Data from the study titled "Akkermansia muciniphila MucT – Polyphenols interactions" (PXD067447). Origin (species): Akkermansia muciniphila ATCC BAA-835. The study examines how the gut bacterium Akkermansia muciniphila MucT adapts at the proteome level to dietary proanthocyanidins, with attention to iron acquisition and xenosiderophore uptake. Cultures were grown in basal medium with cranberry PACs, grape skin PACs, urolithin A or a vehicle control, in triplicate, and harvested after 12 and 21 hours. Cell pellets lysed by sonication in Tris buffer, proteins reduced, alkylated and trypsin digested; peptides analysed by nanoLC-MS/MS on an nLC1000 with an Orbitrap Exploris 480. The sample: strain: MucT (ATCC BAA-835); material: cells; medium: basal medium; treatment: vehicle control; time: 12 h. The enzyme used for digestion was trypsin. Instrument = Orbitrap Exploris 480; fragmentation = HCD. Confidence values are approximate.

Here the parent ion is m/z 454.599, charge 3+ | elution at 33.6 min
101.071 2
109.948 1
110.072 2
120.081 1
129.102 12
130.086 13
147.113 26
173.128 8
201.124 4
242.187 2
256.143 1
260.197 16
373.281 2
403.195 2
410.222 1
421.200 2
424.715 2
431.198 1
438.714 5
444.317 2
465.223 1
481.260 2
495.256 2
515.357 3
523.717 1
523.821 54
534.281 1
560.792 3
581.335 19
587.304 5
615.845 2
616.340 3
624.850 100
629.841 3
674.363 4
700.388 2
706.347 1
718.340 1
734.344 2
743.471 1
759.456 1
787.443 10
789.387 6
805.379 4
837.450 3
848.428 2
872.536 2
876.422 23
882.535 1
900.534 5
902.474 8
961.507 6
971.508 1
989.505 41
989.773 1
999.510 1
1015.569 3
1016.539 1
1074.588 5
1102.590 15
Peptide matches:
#1 ISDFREVAALIK 99%
Chemical formula: C62H104N16O18 | Cleavages seen: 9 of 11 | From protein: 3-isopropylmalate dehydratase large subunit (leuC, B2UPW8) | Location: 352-363 | Precursor neutral mass: 1360.775 Da | Stretches of unproven order: F4-R5, E6-V7
Identified fragments:
101.071 2 ?
109.948 1 ?
110.072 2 ?
120.081 1 imm. F
129.102 12 y1-H2O
130.086 13 y1-NH3
147.113 26 y1
173.128 8 a2
201.124 4 b2
242.187 2 y2-H2O
256.143 1 ?
260.197 16 y2
373.281 2 y3
403.195 2 ?
410.222 1 ?
421.200 2 ?
424.715 2 ?
431.198 1 ?
438.714 5 ?
444.317 2 y4
465.223 1 ?
481.260 2 ?
495.256 2 b9^2
515.357 3 y5
523.717 1 ?
523.821 54 y9^2
534.281 1 ?
560.792 3 ?
581.335 19 y10^2
587.304 5 ?
615.845 2 y11-H2O^2
616.340 3 y11-NH3^2
624.850 100 y11^2
629.841 3 ?
674.363 4 ?
700.388 2 ?
706.347 1 ?
718.340 1 ?
734.344 2 ?
743.471 1 y7
759.456 1 ?
787.443 10 ?
789.387 6 ?
805.379 4 ?
837.450 3 ?
848.428 2 ?
872.536 2 ?
876.422 23 ?
882.535 1 y8-NH3
900.534 5 ?
902.474 8 ?
961.507 6 a9
971.508 1 ?
989.505 41 b9
989.773 1 ?
999.510 1 ?
1015.569 3 ?
1016.539 1 ?
1074.588 5 a10
1102.590 15 b10